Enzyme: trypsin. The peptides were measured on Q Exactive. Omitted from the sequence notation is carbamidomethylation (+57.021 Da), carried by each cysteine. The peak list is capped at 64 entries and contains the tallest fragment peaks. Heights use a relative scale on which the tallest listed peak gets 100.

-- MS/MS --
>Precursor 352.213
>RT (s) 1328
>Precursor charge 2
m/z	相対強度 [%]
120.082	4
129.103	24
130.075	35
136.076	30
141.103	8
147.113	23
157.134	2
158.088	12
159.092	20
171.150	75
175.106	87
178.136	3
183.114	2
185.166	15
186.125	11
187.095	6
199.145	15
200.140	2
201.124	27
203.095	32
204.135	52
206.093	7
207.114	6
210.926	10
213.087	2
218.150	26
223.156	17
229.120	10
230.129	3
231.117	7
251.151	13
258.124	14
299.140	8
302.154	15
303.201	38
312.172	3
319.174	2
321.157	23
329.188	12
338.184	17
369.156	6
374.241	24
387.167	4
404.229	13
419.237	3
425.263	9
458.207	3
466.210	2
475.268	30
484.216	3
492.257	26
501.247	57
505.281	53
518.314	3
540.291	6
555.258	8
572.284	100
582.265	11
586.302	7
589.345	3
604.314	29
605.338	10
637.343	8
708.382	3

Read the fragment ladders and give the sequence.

The precursor m/z of 352.213 at charge 2+ translates to a neutral mass of 702.411 Da.

Reading the y ions from the C-terminus, with water plus a proton (19.018) as the start:
y1 147.113: +128.095 = K
y2 204.135: +57.022 = G
y3 303.201: +99.066 = V
y4 374.241: +71.040 = A
y5 505.281: +131.040 = M
MH+ - last y ion: 198.14 = maybe V + V

What the steps support is [198.14]MAVGK; they leave the rest open.

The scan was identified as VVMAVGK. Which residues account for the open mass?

VV accounts for the 198.14 gap (calc. 198.137).
Its calculated mass is 702.410 Da, and the precursor gives 702.411.

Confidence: high
Assigned peaks:
- 171.150: a2
- 505.281: y5
- 204.135: y2
- 303.201: y3
- 129.103: y1-H2O
- 374.241: y4
- 147.113: y1
- 199.145: b2
- 302.154: internal VMA
- 186.125: y2-H2O
- 312.172: b3-H2O
Looks chimeric with: HIPAPDLHR (3+), giving b2 251.151, y3 425.263, y4 540.291, y5 637.343, y6 708.382